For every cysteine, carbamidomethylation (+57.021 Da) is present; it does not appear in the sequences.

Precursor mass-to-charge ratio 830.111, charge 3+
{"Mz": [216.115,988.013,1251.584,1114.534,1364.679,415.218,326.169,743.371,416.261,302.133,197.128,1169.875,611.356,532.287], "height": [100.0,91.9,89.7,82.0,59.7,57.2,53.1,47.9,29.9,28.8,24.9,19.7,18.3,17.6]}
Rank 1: LTEAVPGFPIVLHGGSGIPDDQIR - 0.90
Modified residues: none
Elemental formula: C112H178N30O34
Intensity explained: 78%
Protein's organism: Streptococcus mutans
Observed mass: 2487.311 Da
Residues whose order the peaks leave open: L1-A4, P6-V11, G14-I18, P19-D21, Q22-R24
Peaks accounted for:
m/z 416.261: y3 +QIR
m/z 743.371: y6 +PDD
m/z 1114.534: y11
m/z 1251.584: y12 +H
m/z 1364.679: y13 +L
m/z 988.013: y19++
m/z 415.218: b4
m/z 197.128: b2-H2O
m/z 326.169: b3-H2O
m/z 302.133: int(TEA)

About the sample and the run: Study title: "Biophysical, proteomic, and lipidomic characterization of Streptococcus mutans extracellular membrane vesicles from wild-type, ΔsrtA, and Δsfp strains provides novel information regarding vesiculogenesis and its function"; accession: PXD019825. Source species: Streptococcus mutans serotype C. Sample details: material: cytoplasmic membrane; medium: Terleckyj defined medium; genotype: sfp deletion. enzyme=trypsin. Recorded on Q Exactive HF.